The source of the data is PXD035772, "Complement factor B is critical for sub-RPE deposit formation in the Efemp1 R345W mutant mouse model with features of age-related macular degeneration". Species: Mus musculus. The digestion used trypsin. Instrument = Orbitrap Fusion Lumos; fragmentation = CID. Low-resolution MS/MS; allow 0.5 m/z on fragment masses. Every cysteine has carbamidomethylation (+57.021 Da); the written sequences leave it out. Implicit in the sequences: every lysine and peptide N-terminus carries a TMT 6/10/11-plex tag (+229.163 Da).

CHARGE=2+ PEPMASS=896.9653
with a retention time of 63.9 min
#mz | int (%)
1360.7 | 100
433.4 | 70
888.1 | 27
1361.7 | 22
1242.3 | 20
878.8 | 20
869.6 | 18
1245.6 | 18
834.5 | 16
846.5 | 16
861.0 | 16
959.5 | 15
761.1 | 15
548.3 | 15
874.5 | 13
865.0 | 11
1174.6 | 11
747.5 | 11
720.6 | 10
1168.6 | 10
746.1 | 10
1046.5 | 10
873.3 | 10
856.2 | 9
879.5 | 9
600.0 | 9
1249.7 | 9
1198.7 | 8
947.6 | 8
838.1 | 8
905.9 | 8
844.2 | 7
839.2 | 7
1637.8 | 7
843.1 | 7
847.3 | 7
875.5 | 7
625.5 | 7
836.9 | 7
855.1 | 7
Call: AENCAALSGAAN(+0.98)GK (99%)
Calculated monoisotopic mass: 1791.9191 Da
Intensity explained: 59%
Backbone bonds with an ion: 7 of 13
Source protein: Tetranectin (Clec3b, P43025)
Location: 170-183
Residues the ladder does not order: A1-N3, C4-A6, G9-A10, G13-K14
Fragment annotation:
* 433.4 = y2
* 548.3 = y3
* 747.5 = y6
* 834.5 = y7
* 947.6 = y8
* 1249.7 = y11
* 625.5 = y11(2+)
* 846.5 = b6
* 959.5 = b7
* 1046.5 = b8
* 1174.6 = b10
* 1245.6 = b11
* 1360.7 = b12
* 888.1 = precursor-H2O(2+)
* 847.3 = b6 13C
* 1361.7 = b12 13C